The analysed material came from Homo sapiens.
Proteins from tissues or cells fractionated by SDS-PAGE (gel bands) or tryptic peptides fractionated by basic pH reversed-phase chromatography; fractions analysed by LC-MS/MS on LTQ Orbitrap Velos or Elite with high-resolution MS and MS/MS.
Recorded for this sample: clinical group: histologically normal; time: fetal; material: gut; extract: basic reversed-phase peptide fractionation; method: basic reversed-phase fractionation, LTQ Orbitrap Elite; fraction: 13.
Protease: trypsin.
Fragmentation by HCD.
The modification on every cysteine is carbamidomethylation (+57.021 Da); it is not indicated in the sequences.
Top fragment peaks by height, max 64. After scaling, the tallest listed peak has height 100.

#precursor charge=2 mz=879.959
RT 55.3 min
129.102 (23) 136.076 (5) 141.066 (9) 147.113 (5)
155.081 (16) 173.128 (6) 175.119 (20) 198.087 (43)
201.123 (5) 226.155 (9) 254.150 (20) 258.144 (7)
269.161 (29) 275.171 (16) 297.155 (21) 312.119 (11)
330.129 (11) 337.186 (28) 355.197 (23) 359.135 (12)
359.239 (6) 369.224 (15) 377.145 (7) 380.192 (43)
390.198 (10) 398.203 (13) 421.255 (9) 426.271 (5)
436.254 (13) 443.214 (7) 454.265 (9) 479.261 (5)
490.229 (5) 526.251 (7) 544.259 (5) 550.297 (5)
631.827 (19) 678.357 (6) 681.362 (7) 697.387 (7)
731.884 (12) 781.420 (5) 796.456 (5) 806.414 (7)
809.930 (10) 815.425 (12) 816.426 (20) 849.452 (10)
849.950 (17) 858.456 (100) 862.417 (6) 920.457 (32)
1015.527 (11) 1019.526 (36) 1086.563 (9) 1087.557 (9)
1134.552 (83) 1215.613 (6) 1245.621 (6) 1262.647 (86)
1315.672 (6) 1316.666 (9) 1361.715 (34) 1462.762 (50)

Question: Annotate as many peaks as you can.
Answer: 175.119 y1 +R, 421.255 y3 +FV, 550.297 y4 +E, 678.357 y5 +Q, 806.414 y6 +Q, 920.457 y7 +N, 1019.526 y8 +V, 1134.552 y9 +D, 1262.647 y10 +K, 631.827 y10(2+), 1361.715 y11 +V, 681.362 y11(2+), 1462.762 y12 +T, 731.884 y12(2+), 781.420 y13(2+) +V, 809.930 y14(2+) +G, 141.066 b1 +(+43.01)-P, 198.087 b2 +G, 297.155 b3 +V, 398.203 b4 +T, 1245.621 y10-17, 380.192 b4-18, 479.261 b5-18, 269.161 a3, 173.128 VT-28 internal, 201.123 VT internal, 258.144 GVT internal

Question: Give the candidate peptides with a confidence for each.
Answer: {"(+43.01)-PGVTVKDVNQQEFVR": "near certain, 99%"}

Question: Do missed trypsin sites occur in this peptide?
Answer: It contains 1, located after K6.

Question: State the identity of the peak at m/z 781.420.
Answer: At m/z 781.420: y13(2+), corresponding to the last 13 residues (VTVKDVNQQEFVR), charge 2+.

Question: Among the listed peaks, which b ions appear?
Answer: b1, b2, b3 and b4.